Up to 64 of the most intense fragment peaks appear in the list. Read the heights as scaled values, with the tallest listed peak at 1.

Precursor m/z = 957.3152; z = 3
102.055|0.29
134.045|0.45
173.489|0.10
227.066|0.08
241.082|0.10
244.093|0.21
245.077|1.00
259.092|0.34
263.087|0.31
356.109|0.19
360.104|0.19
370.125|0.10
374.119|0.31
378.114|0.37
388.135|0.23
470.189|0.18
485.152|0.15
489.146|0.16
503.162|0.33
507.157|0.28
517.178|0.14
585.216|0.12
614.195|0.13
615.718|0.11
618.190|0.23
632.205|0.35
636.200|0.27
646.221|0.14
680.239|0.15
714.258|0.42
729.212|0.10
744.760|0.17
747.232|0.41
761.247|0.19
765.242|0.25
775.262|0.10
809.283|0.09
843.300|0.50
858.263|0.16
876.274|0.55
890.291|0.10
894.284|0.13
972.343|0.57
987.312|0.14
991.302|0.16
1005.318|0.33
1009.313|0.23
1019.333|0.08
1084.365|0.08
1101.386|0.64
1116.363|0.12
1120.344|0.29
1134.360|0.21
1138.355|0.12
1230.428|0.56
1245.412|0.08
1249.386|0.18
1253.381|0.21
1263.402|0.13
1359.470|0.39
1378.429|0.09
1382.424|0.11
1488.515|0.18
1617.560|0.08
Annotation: 134.045 [y1]; 263.087 [y2]; 378.114 [y3]; 507.157 [y4]; 636.200 [y5]; 765.242 [y6]; 894.284 [y7]; 1009.313 [y8]; 1138.355 [y9]; 1253.381 [y10]; 1382.424 [y11]; 244.093 [b2]; 470.189 [b4]; 585.216 [b5]; 714.258 [b6]; 843.300 [b7]; 972.343 [b8]; 1101.386 [b9]; 1230.428 [b10]; 1359.470 [b11]; 1488.515 [b12]; 1617.560 [b13]; 245.077 [y2-H2O]; 360.104 [y3-H2O]; 489.146 [y4-H2O]; 618.190 [y5-H2O]; 747.232 [y6-H2O]; 876.274 [y7-H2O]; 991.302 [y8-H2O]; 1120.344 [y9-H2O]; 227.066 [b2-NH3]; 1084.365 [b9-NH3]; 241.082 [internal EE-H2O]; 259.092 [internal EE]; 356.109 [internal EDE-H2O]; 370.125 [internal EEE-H2O]; 374.119 [internal EDE]; 388.135 [internal EEE]; 503.162 [internal EDEE]; 517.178 [internal EEEE]; 102.055 [immonium E]
Peptide call: NEPEDEEEEEEEEDEDEEEEDED
Chance of being right: 0.99
Mods: none
Elemental formula: C109H152N24O67
Theoretical neutral mass: 2868.9225 Da
Explained intensity: 77%
Bonds covered: 20 of 22
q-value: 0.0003
Protein: High mobility group protein B2 (HMGB2, P26583)
Observed mass: 2868.924 Da
Specificity: one end was not made by the enzyme

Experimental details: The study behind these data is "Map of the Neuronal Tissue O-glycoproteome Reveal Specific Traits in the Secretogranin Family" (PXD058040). In terms of species, the sample is from Homo sapiens. Sample conditions: strain: SH-SY5Y; material: conditioned culture medium (secretome); genotype: wild type; medium: serum-free RPMI. Digested with trypsin. Tandem mass spectra were obtained on Orbitrap Fusion by means of HCD fragmentation.